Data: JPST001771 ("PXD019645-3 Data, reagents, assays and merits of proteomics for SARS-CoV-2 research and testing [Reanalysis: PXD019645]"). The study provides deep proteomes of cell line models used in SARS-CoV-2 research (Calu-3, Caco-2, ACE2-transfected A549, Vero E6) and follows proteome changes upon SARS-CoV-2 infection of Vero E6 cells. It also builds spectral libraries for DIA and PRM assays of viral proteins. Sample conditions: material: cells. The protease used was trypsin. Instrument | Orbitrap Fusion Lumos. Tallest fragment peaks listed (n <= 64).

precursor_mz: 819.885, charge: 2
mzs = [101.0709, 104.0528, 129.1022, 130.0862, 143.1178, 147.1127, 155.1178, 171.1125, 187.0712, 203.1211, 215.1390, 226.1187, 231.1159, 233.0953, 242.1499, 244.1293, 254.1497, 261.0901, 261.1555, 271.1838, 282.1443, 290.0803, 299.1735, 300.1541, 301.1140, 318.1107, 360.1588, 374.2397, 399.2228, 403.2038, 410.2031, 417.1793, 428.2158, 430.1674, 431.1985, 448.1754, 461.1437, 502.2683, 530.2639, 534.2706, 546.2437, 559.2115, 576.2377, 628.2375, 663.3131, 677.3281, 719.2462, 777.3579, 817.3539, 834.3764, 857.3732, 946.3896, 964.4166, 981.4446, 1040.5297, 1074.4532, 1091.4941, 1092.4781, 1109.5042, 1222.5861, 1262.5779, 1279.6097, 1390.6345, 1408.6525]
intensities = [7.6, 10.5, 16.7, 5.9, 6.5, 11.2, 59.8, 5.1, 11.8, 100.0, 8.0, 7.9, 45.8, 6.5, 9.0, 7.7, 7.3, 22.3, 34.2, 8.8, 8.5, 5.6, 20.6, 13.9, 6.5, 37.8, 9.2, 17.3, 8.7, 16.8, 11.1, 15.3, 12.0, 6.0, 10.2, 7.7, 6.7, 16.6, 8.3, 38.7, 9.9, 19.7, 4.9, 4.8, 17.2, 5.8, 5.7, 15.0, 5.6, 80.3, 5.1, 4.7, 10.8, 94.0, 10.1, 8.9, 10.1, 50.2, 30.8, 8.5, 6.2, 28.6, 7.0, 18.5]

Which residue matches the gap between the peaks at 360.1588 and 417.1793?
A difference of 57.0205 is observed; it matches glycine (G), residue mass 57.0215.

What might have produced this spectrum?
{"VMEGLQFGNEC(cam)LNK": 0.99}

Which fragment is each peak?
101.07 Imm-Q | 104.05 Imm-M | 129.10 y1-H2O | 130.09 y1-NH3 | 143.12 int. GL-CO | 147.11 y1 | 171.11 int. GL | 187.07 int. EG | 203.12 a2 | 231.12 b2 | 233.10 int. ME-CO | 242.15 int. LQ | 244.13 y2-NH3 | 261.09 int. ME | 261.16 y2 | 282.14 int. EGL-H2O | 290.08 int. EC(cam) | 299.17 int. GLQ | 300.15 int. EGL | 301.11 int. GNE | 318.11 int. MEG | 360.16 b3 | 374.24 y3 | 417.18 b4 | 428.22 int. EGLQ | 431.20 int. MEGL | 461.14 int. GNEC(cam) | 502.27 a5 | 530.26 b5 | 534.27 y4 | 663.31 y5 | 777.36 y6 | 817.35 y7-NH3 | 834.38 y7 | 964.42 y8-NH3 | 981.44 y8 | 1091.49 y9-H2O | 1092.48 y9-NH3 | 1109.50 y9 | 1222.59 y10 | 1262.58 y11-NH3 | 1279.61 y11 | 1390.63 y12-H2O | 1408.65 y12

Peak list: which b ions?
b2, b3, b4 and b5.

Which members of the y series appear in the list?
y1, y2, y3, y4, y5, y6, y7, y8, y9, y10, y11 and y12.

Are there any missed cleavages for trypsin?
The peptide contains none.

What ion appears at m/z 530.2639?
The ion b5 gives the peak at m/z 530.2639; it corresponds to the first 5 residues (VMEGL), charge 1+.